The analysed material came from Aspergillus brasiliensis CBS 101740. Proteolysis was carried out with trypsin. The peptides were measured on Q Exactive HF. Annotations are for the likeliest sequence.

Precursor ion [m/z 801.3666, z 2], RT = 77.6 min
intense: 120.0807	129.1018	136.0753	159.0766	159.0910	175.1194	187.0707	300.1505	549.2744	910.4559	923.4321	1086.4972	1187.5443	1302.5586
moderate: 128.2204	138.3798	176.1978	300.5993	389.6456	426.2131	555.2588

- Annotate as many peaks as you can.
  175.12 = y1, 923.43 = y7, 1086.50 = y8, 1187.54 = y9, 1302.56 = y10, 187.07 = b2, 300.15 = b3, 159.08 = a2, 120.08 = Imm-F, 136.08 = Imm-Y, 159.09 = Imm-W

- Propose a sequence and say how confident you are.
  DALDTYSAQWFER
Posterior probability: 0.99